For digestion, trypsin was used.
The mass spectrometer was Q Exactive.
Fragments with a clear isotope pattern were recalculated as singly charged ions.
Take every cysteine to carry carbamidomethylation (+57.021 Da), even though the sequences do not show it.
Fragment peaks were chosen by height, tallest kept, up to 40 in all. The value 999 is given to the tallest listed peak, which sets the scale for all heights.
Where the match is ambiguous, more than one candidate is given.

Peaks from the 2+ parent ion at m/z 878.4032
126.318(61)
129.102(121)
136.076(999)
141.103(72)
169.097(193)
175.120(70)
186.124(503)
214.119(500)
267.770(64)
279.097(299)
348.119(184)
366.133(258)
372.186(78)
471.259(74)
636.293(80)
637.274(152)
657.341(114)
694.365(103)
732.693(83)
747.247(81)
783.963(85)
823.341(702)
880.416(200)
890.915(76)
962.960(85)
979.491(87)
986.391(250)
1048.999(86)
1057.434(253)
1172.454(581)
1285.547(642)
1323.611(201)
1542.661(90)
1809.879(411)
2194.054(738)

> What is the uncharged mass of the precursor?
Mass (neutral) 1754.792 Da, computed as (m/z − 1.00728) × 2.

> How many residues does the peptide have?
16 residues long.

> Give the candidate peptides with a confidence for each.
NVTGVLDAYADNCTSR (very high, 99%)

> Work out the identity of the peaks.
Y immonium 136.076
y1 175.120
a2 186.124
b2 214.119
b4 372.186
b5 471.259
y5 637.274
y7 823.341
y8 986.391
y9 1057.434
y10 1172.454
y11 1285.547
y14 1542.661

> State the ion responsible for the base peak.
Assignment for m/z 136.076: Y immonium, i.e. the immonium ion of tyrosine.

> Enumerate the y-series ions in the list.
y1, y5, y7, y8, y9, y10, y11 and y14.